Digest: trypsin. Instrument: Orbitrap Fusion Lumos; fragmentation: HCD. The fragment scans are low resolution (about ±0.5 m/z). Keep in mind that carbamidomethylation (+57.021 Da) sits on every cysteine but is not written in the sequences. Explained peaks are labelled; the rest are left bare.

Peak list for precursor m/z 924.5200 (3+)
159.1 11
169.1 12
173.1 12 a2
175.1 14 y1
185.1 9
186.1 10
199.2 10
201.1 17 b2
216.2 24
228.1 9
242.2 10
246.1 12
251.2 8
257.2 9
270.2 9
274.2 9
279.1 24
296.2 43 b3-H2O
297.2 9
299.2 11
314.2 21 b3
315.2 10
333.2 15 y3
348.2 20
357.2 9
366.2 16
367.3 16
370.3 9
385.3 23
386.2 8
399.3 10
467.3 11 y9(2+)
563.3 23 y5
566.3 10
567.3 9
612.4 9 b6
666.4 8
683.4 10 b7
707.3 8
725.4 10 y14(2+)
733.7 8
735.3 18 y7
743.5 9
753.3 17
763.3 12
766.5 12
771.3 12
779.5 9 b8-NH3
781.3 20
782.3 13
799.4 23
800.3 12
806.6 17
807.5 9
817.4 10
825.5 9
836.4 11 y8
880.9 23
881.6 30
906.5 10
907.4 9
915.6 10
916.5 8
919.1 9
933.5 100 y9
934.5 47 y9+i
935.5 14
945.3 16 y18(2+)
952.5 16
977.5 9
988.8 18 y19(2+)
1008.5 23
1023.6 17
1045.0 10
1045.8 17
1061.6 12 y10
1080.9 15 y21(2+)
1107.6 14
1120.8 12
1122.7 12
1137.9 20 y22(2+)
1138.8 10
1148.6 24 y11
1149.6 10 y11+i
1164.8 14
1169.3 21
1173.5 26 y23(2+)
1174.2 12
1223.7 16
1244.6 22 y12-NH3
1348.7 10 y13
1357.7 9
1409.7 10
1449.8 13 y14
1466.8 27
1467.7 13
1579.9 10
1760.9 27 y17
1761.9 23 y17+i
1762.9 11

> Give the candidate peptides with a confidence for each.
#1 LSLLANALSKPTLTSLSKPTGDMVASR (prob. 0.99)

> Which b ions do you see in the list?
b2, b3, b6 and b7.